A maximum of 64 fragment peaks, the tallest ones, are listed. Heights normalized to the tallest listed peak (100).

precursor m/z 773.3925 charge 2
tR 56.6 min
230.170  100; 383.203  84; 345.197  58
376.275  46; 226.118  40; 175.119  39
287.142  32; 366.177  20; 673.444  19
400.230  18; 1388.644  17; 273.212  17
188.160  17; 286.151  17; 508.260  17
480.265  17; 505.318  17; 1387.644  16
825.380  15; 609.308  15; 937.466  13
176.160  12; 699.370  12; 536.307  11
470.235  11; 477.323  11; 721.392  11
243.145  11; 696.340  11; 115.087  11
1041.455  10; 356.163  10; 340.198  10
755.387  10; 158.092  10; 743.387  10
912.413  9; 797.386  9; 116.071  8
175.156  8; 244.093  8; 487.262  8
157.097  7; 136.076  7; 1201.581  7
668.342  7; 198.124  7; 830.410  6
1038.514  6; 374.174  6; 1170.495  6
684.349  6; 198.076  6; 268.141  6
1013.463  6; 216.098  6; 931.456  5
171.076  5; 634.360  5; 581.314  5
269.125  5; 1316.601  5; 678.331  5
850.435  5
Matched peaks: 376.275 (y1), 505.318 (y2), 634.360 (y3), 721.392 (y4), 850.435 (y5), 937.466 (y6), 1038.514 (y7), 1201.581 (y8), 345.197 (b1), 508.260 (b2), 609.308 (b3), 696.340 (b4), 825.380 (b5), 912.413 (b6), 1041.455 (b7), 1170.495 (b8), 678.331 (b4-H2O), 480.265 (a2), 581.314 (a3), 668.342 (a4), 797.386 (a5), 1013.463 (a7), 136.076 (immonium Y), 230.170 (intact tag)
Best hit: (tmt)-DYTSESEEK(tmt)
Estimated probability: 0.90
Mods: a TMT 6/10/11-plex tag on the N-terminus and a TMT 6/10/11-plex tag on K9
Molecular formula: C60[13C]8H106N12[15N]2O26
Precursor error: +6.0 ppm
Explained intensity: 42%
Backbone bonds with an ion: 8 of 8
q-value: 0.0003
Protein: Protein Aster-B (GRAMD1B, Q3KR37)
Protein positions: 725-733
Taxon: Homo sapiens

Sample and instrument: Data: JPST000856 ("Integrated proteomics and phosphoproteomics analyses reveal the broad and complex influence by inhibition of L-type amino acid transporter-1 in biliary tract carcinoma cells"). The sample under study is from Homo sapiens. Recorded for this sample: strain: KKU-100; material: biliary tract cancer cells; extract: whole proteome. The digestion used trypsin. Mass spectrometer used: Q Exactive.